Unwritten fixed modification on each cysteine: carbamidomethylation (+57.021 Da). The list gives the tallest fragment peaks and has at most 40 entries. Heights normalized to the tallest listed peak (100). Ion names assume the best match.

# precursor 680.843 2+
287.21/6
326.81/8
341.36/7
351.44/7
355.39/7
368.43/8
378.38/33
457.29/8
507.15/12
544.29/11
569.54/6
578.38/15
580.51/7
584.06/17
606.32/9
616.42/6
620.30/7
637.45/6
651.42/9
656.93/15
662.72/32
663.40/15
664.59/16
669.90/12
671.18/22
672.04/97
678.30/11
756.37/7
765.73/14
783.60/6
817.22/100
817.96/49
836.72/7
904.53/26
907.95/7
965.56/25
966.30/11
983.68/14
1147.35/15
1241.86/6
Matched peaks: 378.38 [y4], 507.15 [y5 +E], 578.38 [y6 +A], 817.22 [y9 +PAA], 904.53 [y10 +S], 1147.35 [y13 +GDA], 457.29 [b5], 544.29 [b6 +S], 783.60 [b9 +PAA], 983.68 [b11 +AE], 368.43 [b4-H2O], 965.56 [b11-H2O], 672.04 [prec-H2O++]
ID: VNGDASPAAAEPGAK[Label:13C(6)] - very likely
Modifications: a heavy SILAC label on K15
Bonds covered: 6 of 14
Observed mass: 1359.671 Da
Residues whose order the peaks leave open: V1-N2, G3-A5, P7-A9, P12-K15

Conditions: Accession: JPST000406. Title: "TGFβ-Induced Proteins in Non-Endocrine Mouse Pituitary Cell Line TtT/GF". The sample under study is from Mus musculus. Sample conditions: strain: TtT/GF; material: cultured cells; silac mix: vehicle (light) and SB431542 TGFβ receptor I inhibitor (heavy); fraction: fraction 4. Digestion of the proteins employed trypsin. The mass spectrometer used for acquisition was LTQ Orbitrap. Fragment masses are of low resolution, good to about 0.5 m/z.